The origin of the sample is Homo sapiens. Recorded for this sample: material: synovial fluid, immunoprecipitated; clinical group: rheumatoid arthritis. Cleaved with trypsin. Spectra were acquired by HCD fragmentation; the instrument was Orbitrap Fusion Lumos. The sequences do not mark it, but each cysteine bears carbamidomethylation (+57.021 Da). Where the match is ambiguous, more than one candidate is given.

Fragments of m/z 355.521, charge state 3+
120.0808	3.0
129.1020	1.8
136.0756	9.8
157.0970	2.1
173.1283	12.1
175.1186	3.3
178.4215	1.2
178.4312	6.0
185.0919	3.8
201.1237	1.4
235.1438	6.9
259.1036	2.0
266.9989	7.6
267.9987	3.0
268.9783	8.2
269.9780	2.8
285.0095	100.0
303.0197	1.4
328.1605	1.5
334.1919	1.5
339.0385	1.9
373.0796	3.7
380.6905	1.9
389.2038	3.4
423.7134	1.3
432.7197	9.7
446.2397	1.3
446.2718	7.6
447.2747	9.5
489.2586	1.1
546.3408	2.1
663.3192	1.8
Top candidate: SLSPSFRDR
Confidence: very high, 99%
Could also be: none found
Modified residues: none | Elemental formula: C45H73N15O15 | Share of listed intensity explained: 17% | Bonds covered: 4 of 8 | Source protein: CD5 antigen-like (CD5L, O43866)
Matched peaks: 175.1186 (y1), 389.2038 (y6++), 432.7197 (y7++), 489.2586 (y8++), 201.1237 (b2), 663.3192 (y5-NH3), 380.6905 (y6-NH3++), 423.7134 (y7-H2O++), 173.1283 (a2), 120.0808 (imm(F))